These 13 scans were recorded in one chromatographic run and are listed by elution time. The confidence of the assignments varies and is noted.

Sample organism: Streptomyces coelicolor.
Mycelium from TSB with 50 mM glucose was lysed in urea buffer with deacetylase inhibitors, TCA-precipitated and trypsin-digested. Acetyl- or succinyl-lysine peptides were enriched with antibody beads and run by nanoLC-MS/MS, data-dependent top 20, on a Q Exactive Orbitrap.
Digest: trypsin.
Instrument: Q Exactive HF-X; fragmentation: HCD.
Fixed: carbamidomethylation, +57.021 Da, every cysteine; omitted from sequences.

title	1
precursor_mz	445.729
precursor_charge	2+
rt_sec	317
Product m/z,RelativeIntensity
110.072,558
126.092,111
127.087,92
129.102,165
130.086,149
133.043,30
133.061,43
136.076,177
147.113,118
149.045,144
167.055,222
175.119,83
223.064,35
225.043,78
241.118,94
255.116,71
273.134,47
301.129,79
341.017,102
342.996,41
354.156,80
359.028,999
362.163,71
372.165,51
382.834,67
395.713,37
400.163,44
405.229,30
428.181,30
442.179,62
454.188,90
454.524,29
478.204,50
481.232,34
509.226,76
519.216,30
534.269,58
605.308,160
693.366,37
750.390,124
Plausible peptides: unknown
Observed mass: 889.443 Da

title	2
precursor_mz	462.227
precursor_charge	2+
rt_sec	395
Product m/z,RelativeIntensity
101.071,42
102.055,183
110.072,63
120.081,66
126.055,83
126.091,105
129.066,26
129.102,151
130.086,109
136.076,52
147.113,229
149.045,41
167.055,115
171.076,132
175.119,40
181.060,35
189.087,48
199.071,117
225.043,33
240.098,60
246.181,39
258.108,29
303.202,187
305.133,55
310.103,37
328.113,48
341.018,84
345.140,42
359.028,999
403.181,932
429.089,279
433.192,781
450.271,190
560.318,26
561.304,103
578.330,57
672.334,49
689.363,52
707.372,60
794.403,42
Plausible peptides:
1. ESEQFGVK, almost certain
Backbone bonds with an ion: 7 of 7
Taxon: Streptomyces coelicolor
Observed mass: 922.439 Da
What each peak is: 101.071 (Imm-Q), 102.055 (a1), 120.081 (Imm-F), 129.102 (y1-H2O), 130.086 (y1-NH3), 147.113 (y1), 189.087 (a2), 199.071 (b2-H2O), 246.181 (y2), 303.202 (y3), 328.113 (b3-H2O), 345.140 (int. SEQ), 450.271 (y4), 561.304 (y5-NH3), 578.330 (y5), 689.363 (y6-H2O), 707.372 (y6), 794.403 (y7)

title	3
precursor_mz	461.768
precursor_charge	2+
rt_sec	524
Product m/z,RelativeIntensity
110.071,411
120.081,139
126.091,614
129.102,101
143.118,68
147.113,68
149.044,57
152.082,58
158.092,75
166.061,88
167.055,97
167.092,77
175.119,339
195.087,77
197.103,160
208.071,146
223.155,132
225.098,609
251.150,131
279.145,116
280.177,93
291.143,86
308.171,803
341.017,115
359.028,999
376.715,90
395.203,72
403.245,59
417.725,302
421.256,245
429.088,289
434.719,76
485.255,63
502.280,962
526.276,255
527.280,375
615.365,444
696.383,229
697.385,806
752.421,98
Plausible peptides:
1. K(ac)HIPVMR, more likely than not
Observed mass: 921.521 Da
What each peak is: 110.071 (Imm-H), 126.091 (Imm-K(ac)-NH3), 143.118 (a1), 158.092 (y1-NH3), 175.119 (y1), 280.177 (a2), 291.143 (b2-NH3), 308.171 (b2), 376.715 (y6 2+), 403.245 (b3-H2O), 421.256 (b3), 485.255 (y4-NH3), 502.280 (y4), 615.365 (y5), 752.421 (y6)

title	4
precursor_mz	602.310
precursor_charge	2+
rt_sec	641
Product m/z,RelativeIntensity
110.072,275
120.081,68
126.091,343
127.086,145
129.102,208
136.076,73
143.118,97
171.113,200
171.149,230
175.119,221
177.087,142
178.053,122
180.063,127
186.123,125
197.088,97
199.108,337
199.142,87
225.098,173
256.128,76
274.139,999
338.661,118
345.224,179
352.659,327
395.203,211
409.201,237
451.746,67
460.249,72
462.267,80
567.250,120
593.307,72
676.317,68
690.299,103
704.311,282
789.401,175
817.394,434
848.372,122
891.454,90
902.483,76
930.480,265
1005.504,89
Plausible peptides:
1. SHDGK(ac)HLIPTG, highly likely
Backbone bonds with an ion: 6 of 10
Taxon: Streptomyces coelicolor
Observed mass: 1202.605 Da
What each peak is: 110.072 (Imm-H), 126.091 (Imm-K(ac)-NH3), 143.118 (Imm-K(ac)), 171.113 (int. PT-CO), 177.087 (y2), 199.108 (int. PT), 225.098 (b2), 256.128 (y3-H2O), 274.139 (y3), 352.659 (b6 2+), 409.201 (b7 2+), 567.250 (b5), 593.307 (parent-H2O 2+), 676.317 (a6), 704.311 (b6), 789.401 (a7), 817.394 (b7), 902.483 (a8), 930.480 (b8)

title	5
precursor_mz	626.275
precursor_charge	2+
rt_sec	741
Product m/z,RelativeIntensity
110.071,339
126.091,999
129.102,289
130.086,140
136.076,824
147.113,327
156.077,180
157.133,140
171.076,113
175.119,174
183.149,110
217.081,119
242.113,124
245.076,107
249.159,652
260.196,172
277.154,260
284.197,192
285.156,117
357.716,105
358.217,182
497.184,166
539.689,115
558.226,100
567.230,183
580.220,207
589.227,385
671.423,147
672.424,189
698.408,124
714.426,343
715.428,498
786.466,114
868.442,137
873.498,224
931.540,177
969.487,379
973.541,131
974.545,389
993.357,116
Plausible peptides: not identified
Observed mass: 1250.535 Da

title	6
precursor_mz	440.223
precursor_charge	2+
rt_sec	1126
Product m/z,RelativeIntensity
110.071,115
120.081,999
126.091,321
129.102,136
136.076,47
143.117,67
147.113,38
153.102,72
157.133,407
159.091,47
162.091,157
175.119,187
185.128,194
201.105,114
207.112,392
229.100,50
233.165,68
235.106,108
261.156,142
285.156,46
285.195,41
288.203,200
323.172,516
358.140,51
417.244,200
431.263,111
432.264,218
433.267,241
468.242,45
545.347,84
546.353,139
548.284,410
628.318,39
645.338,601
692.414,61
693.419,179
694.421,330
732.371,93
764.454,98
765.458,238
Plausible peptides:
1. FSPMELR, almost certain
Backbone bonds with an ion: 6 of 6
Taxon: Streptomyces coelicolor
Observed mass: 878.431 Da
What each peak is: 120.081 (Imm-F), 175.119 (y1), 201.105 (int. PM-CO), 207.112 (a2), 229.100 (int. PM), 235.106 (b2), 288.203 (y2), 323.172 (y5 2+), 358.140 (int. PME), 417.244 (y3), 548.284 (y4), 645.338 (y5), 732.371 (y6)

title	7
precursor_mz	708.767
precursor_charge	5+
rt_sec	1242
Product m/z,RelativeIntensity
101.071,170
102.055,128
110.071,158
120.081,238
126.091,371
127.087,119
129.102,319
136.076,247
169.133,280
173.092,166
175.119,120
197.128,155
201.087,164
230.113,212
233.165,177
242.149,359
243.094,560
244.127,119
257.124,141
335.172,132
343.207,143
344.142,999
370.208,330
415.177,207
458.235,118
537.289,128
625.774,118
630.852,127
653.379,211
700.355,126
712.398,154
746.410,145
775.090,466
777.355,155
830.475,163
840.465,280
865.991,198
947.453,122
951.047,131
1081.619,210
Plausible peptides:
1. IFGAQAEGCSPVSTAYK(ac)AGHDVVRPQKPNTIAK, about even
Observed mass: 3538.799 Da
What each peak is: 101.071 (Imm-Q), 102.055 (Imm-E), 110.071 (Imm-H), 120.081 (Imm-F), 126.091 (Imm-K(ac)-NH3), 129.102 (y1-H2O), 136.076 (Imm-Y), 233.165 (a2), 257.124 (int. GAQ), 712.398 (y19 3+), 775.090 (y21 3+), 830.475 (y15 2+), 840.465 (y23 3+), 865.991 (y16 2+), 951.047 (y17 2+)

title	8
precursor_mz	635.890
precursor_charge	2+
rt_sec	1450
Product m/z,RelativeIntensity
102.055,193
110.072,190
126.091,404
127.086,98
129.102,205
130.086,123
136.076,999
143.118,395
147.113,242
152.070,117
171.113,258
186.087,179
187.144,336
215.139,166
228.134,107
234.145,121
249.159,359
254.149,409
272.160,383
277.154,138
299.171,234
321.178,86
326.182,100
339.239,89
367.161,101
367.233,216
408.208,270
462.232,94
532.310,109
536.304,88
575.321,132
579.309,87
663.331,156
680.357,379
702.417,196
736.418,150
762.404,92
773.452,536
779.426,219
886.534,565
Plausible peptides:
1. GITILAK(ac)NTAVK, almost certain
Backbone bonds with an ion: 7 of 11
Taxon: Streptomyces coelicolor
Observed mass: 1269.765 Da
What each peak is: 126.091 (Imm-K(ac)-NH3), 129.102 (y1-H2O), 130.086 (y1-NH3), 143.118 (a2), 147.113 (y1), 171.113 (b2), 254.149 (b3-H2O), 272.160 (b3), 367.233 (b4-H2O), 532.310 (y5), 702.417 (y6), 773.452 (y7), 886.534 (y8)

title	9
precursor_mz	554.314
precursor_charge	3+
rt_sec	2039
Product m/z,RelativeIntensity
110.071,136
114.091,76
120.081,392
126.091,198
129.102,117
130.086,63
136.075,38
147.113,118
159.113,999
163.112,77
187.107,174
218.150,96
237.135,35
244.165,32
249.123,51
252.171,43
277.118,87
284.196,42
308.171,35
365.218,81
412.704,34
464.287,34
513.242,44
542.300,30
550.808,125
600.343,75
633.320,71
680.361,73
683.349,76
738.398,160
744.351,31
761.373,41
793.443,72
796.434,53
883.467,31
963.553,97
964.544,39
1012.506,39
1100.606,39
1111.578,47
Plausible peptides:
1. LK(ac)VVSAFLQTSNSPK, highly likely
Backbone bonds with an ion: 5 of 14
Taxon: Streptomyces coelicolor
Observed mass: 1659.920 Da
What each peak is: 120.081 (Imm-F), 126.091 (Imm-K(ac)-NH3), 129.102 (y1-H2O), 130.086 (y1-NH3), 147.113 (y1), 244.165 (y2), 284.196 (b2), 633.320 (y6), 680.361 (y13-H2O 2+), 744.351 (y7-NH3), 761.373 (y7)

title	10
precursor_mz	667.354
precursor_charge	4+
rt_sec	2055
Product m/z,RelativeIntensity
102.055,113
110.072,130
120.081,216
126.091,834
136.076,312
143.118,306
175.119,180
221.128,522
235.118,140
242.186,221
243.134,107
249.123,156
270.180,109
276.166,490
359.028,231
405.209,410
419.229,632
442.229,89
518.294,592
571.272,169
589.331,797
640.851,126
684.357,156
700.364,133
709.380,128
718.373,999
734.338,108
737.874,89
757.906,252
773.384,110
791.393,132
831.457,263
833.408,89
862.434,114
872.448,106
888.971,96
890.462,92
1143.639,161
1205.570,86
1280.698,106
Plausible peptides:
1. TFK(ac)VGDTVVYPHHGAALIEAIETR, almost certain
Backbone bonds with an ion: 15 of 23
Taxon: Streptomyces coelicolor
Observed mass: 2665.387 Da
What each peak is: 102.055 (Imm-E), 110.072 (Imm-H), 120.081 (Imm-F), 126.091 (Imm-K(ac)-NH3), 136.076 (Imm-Y), 143.118 (Imm-K(ac)), 175.119 (y1), 221.128 (a2), 235.118 (int. PH), 242.186 (int. K(ac)V-CO), 243.134 (int. IE), 249.123 (b2), 270.180 (int. K(ac)V), 276.166 (y2), 405.209 (y3), 419.229 (b3), 442.229 (int. K(ac)VGD), 518.294 (b4), 571.272 (int. PHHGAA), 589.331 (y5), 640.851 (y12 2+), 700.364 (y6-H2O), 709.380 (y13 2+), 718.373 (y6), 757.906 (y14 2+), 773.384 (b7-H2O), 791.393 (b7), 831.457 (y7), 872.448 (b8-H2O), 888.971 (y16 2+), 890.462 (b8), 1143.639 (y11), 1280.698 (y12)

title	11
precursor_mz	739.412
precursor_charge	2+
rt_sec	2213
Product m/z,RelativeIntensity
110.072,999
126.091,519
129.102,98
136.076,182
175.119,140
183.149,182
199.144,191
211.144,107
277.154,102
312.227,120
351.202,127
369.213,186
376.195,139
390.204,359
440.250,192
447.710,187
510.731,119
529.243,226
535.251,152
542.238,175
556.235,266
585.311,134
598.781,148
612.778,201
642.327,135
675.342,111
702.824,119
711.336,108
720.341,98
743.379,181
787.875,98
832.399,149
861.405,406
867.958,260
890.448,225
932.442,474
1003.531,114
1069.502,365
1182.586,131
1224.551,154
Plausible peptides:
1. VVLYLFGTPGQQR, highly likely
Backbone bonds with an ion: 7 of 12
Observed mass: 1476.809 Da
What each peak is: 136.076 (Imm-Y), 175.119 (y1), 199.144 (b2), 312.227 (b3), 585.311 (y5), 743.379 (y7), 890.448 (y8), 1003.531 (y9)

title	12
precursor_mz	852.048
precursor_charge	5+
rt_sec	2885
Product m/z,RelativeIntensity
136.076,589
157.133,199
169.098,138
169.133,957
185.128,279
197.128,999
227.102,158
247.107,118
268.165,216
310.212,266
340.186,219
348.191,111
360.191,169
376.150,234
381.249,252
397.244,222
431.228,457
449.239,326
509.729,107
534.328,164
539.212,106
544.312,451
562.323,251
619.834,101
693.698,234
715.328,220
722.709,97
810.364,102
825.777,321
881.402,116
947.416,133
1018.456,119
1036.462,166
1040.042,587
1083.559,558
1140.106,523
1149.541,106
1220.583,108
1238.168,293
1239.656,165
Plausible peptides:
1. ALYTLPELPYDYSALAPVISPEIIELHHDK(ac)HHAAYVK, about even
2. ALYTLPELPYDYSALAPVISPEIIELHHDKHHAAYVK(ac), less likely
Observed mass: 4255.204 Da
What each peak is (first sequence): 136.076 (Imm-Y), 157.133 (a2), 169.098 (int. AP), 169.133 (int. PV-CO), 185.128 (b2), 197.128 (int. PV), 227.102 (int. PE), 268.165 (int. APV), 310.212 (int. PVI), 340.186 (int. LPE), 348.191 (b3), 376.150 (int. PYD), 381.249 (int. LAPV), 397.244 (int. PVIS), 431.228 (b4-H2O), 449.239 (b4), 534.328 (a5), 539.212 (int. PYDY), 544.312 (b5-H2O), 562.323 (b5), 693.698 (y17 3+), 715.328 (int. PELPYD), 722.709 (y18 3+), 825.777 (y21 3+), 1040.042 (y17 2+), 1083.559 (y18 2+), 1140.106 (y19 2+), 1238.168 (y21 2+)

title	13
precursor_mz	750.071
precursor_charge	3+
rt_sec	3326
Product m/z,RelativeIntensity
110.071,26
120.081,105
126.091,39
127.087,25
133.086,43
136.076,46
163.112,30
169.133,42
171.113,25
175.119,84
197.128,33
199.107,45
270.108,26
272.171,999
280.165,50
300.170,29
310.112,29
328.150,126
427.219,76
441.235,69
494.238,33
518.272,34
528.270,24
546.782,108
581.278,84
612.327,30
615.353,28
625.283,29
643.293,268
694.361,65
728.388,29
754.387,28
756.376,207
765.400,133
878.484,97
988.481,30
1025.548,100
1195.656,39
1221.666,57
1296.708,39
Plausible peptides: none found
Observed mass: 2247.191 Da